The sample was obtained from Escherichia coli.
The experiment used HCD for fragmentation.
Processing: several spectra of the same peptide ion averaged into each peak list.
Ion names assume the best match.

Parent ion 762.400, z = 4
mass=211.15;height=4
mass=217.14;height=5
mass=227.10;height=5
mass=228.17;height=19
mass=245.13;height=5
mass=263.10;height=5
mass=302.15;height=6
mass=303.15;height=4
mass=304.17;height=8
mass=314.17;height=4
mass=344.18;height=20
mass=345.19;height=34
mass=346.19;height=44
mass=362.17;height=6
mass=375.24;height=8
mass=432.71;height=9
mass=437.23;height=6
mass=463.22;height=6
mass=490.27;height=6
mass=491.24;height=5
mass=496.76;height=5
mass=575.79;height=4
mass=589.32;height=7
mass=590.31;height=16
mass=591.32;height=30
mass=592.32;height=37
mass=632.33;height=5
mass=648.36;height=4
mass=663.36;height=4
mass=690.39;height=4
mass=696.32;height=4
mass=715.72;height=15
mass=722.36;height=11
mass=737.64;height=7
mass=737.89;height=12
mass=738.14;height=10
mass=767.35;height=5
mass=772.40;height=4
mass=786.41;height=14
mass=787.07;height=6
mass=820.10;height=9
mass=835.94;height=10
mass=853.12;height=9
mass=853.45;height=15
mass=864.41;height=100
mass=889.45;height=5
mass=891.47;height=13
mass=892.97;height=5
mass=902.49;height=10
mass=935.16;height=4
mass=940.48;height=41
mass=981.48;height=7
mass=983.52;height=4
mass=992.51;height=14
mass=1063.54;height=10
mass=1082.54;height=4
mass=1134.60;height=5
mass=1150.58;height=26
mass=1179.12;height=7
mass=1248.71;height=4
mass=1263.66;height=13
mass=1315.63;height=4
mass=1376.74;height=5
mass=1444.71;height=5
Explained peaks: y2 +ER (304.17), y5 +NMF (696.32), y6 +A (767.35), y7 +P (864.41), y7²⁺ (432.71), y8 +K (992.51), y8²⁺ (496.76), y9 +A (1063.54), y10 +S (1150.58), y10²⁺ (575.79), y11 +L (1263.66), y11²⁺ (632.33), y12 +I (1376.74), y19³⁺ (715.72), y21²⁺ +PD (1179.12), y21³⁺ (786.41), y22³⁺ +T (820.10), y23³⁺ +V (853.12), y24³⁺ +D (891.47), y25³⁺ +F (940.48), y26⁴⁺ +K (737.64), b2 +VK (228.17), b3 +F (375.24), b4 +D (490.27), b6 +VT (690.39), b15²⁺ (835.94), b2-NH3 (211.15), int. FD (263.10), int. FDV (362.17), int. FDVT (463.22), y26⁴⁺ 13C (737.89), y26⁴⁺ 13C2 (738.14), y23³⁺ 13C (853.45)
Call: VKFDVTPDGRVDNVQILSAKPANMFER (very strong)
Modifications: none
Chemical formula: C134H216N38O41S
Monoisotopic mass: 3045.5706 Da
Share of listed intensity explained: 57%
Cleavages seen: 16 of 26
Species: Escherichia coli
Order not fixed by the main ion series: P7-D8, G9-Q15, N23-F25, E26-R27